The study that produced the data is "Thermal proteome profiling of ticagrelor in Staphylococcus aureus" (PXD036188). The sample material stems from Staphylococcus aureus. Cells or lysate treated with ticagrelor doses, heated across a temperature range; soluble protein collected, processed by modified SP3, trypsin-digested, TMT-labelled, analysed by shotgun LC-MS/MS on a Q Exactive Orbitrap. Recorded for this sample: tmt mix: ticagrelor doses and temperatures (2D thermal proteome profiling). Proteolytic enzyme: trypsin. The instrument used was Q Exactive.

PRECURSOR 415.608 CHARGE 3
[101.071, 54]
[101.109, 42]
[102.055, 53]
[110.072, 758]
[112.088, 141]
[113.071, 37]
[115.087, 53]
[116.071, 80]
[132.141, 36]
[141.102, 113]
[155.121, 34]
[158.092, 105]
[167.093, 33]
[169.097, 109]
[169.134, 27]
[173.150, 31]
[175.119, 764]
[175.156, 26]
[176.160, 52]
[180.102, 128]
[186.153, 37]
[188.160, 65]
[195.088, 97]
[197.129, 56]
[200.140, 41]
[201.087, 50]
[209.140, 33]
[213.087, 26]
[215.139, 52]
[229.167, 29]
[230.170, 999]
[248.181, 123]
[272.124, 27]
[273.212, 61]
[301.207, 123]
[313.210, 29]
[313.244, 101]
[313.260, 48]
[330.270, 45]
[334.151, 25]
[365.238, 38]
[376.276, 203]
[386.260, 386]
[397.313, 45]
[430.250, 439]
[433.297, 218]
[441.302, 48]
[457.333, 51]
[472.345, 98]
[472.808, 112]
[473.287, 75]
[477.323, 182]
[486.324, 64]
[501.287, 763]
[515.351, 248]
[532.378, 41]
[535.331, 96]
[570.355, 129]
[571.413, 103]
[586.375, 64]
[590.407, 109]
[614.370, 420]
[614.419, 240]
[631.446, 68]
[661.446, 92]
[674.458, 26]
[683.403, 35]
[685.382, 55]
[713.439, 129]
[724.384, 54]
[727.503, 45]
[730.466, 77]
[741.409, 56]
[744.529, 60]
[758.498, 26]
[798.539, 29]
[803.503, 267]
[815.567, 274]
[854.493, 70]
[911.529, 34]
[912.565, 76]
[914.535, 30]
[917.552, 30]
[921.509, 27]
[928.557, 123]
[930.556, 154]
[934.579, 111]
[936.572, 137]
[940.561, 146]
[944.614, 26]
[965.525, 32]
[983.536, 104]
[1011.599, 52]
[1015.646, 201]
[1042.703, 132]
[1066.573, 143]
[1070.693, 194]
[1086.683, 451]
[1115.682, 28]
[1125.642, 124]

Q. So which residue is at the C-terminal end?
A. The residue is arginine (R).

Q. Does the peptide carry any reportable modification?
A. Yes, record a TMT 6/10/11-plex tag on the N-terminus and a TMT 6/10/11-plex tag on K6.

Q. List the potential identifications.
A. (+229.16)-AEAIVK(+229.16)R (99%)

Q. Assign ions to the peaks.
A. y1 175.119 | y2 532.378 | y3 631.446 | y4 744.529 | y5 815.567 | y6 944.614 | y6^2 472.808 | b1 301.207 | b2 430.250 | b3 501.287 | b4 614.370 | b5 713.439 | b6 1070.693 | y1-NH3 158.092 | y2-NH3 515.351 | y3-NH3 614.419 | y4-NH3 727.503 | y5-NH3 798.539 | a1 273.212 | a3 473.287 | a4 586.375 | a6 1042.703 | imm E 102.055 | imm R-NH3 112.088 | cleaved tag 230.170